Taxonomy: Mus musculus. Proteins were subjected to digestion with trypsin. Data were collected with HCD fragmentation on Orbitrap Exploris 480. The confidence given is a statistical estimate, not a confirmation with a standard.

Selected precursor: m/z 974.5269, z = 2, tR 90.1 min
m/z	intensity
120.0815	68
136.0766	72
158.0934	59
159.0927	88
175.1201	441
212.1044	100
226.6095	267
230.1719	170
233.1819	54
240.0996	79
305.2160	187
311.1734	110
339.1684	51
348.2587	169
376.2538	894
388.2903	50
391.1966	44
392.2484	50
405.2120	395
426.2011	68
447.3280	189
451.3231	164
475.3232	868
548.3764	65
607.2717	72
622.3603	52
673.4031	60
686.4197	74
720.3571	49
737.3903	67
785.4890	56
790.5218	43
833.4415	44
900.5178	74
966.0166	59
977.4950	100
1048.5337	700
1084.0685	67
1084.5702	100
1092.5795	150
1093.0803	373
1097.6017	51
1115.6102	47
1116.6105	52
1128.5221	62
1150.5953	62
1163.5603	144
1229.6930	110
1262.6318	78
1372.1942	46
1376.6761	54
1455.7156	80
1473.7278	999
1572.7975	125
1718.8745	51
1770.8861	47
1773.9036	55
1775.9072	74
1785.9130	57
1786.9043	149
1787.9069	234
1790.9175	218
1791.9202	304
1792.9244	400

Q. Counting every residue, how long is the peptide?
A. It has 16 residues.

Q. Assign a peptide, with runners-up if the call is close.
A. [TMTpro]-AVPNVDAGSIISDTER (confidence 99%)

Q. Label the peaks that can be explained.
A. y(14) 1473.7278, b(1) 376.2538, b(2) 475.3232, y(10) 1048.5337, y(1) 175.1201, y(3) 405.2120, a(2) 447.3280, cleaved tag 305.2160, a(1) 348.2587, y(11) 1163.5603, y(15) 1572.7975, internal VPN 311.1734, internal PN 212.1044, y(9) 977.4950, y(14)-H2O 1455.7156, y(12) 1262.6318, b(6) 900.5178, b(4) 686.4197, y(5) 607.2717, internal PNVD 426.2011, y(1)-NH3 158.0934, precursor-NH3++ 966.0166, b(5) 785.4890, y(13) 1376.6761, b(9) isotope 1116.6105, b(9)-H2O 1097.6017, y(6) 720.3571, b(9) 1115.6102, y(7) 833.4415

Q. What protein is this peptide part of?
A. Neurobeachin (Nbea, Q9EPN1), residues 1241 to 1256.

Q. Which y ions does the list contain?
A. y1, y3, y5, y6, y7, y9, y10, y11, y12, y13, y14 and y15.

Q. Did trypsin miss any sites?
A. It has none.